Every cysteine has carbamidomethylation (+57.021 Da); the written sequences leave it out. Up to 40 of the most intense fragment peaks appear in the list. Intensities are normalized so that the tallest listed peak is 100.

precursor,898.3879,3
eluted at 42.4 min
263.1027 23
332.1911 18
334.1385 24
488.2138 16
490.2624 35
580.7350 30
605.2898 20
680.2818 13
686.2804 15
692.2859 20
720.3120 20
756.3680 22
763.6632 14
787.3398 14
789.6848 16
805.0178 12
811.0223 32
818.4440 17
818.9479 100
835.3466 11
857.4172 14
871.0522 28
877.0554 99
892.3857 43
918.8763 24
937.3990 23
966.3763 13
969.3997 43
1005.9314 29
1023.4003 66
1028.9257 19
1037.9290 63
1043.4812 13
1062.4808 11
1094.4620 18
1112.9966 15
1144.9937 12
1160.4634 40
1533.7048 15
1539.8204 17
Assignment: FDAATLHTSTAM(ox)AAQHGMDDDGTGQK
Estimated confidence: 99%
Mods: oxidation on M12; Formula: C109H169N33O43S2; Monoisotopic mass: 2692.1493 Da; Precursor error: -2.8 ppm; Share of listed intensity explained: 76%; Bonds covered: 16 of 25; Species: Homo sapiens; Stretches of unproven order: F1-D2, S9-A13, A14-Q15, G22-T23, G24-K26
Peak annotations:
m/z 332.1911: y3+
m/z 490.2624: y5+
m/z 605.2898: y6+
m/z 720.3120: y7+
m/z 835.3466: y8+
m/z 966.3763: y9+
m/z 1023.4003: y10+
m/z 1160.4634: y11+
m/z 580.7350: y11++
m/z 680.2818: y13++
m/z 918.8763: y18++
m/z 969.3997: y19++
m/z 1037.9290: y20++
m/z 1094.4620: y21++
m/z 1144.9937: y22++
m/z 787.3398: y23+++
m/z 811.0223: y24+++
m/z 263.1027: b2+
m/z 334.1385: b3+
m/z 756.3680: b7+
m/z 857.4172: b8+
m/z 1533.7048: b15+
m/z 937.3990: y19-CH4SO++
m/z 1005.9314: y20-CH4SO++
m/z 1028.9257: y20-H2O++
m/z 1112.9966: y22-CH4SO++
m/z 488.2138: b5-H2O+
m/z 877.0554: p-CH4SO+++
m/z 892.3857: p-H2O+++

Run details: The biological material was derived from Homo sapiens. Experimental condition: strain: HCA2-hTert; material: primary fibroblasts; genotype: ATG7 knockout; treatment: heavy SILAC labeling (13C6 Arg, 13C6 Lys); time: 2 days of labeling; medium: SILAC MEM with 15% dialyzed FBS; setting: confluent quiescent culture. Which fragmentation method? HCD.